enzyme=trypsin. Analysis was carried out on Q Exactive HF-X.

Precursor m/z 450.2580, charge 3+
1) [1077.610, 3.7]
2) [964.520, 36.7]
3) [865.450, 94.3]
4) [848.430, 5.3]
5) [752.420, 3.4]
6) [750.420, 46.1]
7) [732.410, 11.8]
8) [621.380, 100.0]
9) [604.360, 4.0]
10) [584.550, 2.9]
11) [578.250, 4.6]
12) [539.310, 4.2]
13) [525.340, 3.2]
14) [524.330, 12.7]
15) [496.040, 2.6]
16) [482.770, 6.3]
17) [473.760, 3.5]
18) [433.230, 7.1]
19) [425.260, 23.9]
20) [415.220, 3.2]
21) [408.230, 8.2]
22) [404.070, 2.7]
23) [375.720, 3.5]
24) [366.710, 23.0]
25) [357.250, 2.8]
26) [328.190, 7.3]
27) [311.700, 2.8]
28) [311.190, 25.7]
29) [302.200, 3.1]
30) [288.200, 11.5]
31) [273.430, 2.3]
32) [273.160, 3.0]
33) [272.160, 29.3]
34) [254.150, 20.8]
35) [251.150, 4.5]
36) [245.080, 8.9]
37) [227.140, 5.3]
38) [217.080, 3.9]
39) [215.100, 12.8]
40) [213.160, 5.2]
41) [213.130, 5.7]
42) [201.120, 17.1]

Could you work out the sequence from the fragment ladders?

The 3+ precursor at m/z 450.2580 corresponds to a neutral mass of 1347.752 Da.

We read the y series from the C-terminus, starting from water plus a proton (19.018):
y2 288.200: +269.182 = perhaps L/I + R (order unknown)
y3 425.260: +137.060 = H
y4 524.330: +99.070 = V
y5 621.380: +97.050 = P
y6 750.420: +129.040 = E
y7 865.450: +115.030 = D
y8 964.520: +99.070 = V
y9 1077.610: +113.090 = L/I
The whole peptide (MH+) lies 271.15 above the last y ion, matching an open gap

b series read N-terminus first; origin at a proton (1.007):
b2 201.120: +200.113 = perhaps L/I + S, or T + V (order unknown)
b3 272.160: +71.040 = A

From these steps alone: <200.113>ALVDEPVH<269.182>. L = Leu or Ile.

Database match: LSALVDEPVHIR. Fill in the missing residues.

LS weighs 200.116, for the gap of 200.113.
IR weighs 269.185, for the gap of 269.182.
The peptide's calculated mass is 1347.751 Da.

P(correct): 99%
What each peak is: 621.380 [y5]; 865.450 [y7]; 750.420 [y6]; 964.520 [y8]; 272.160 [b3]; 311.190 [y5^2+]; 425.260 [y3]; 366.710 [y6-H2O^2+]; 254.150 [b3-H2O]; 201.120 [b2]; 215.100 [int VD]; 524.330 [y4]; 732.410 [y6-H2O]; 288.200 [y2]; 408.230 [y3-NH3]; 433.230 [y7^2+]; 482.770 [y8^2+]; 848.430 [y7-NH3]; 213.160 [int LV]; 251.150 [int HI]; 539.310 [y9^2+]; 604.360 [y5-NH3]; 1077.610 [y9]; 375.720 [y6^2+]; 473.760 [y8-H2O^2+]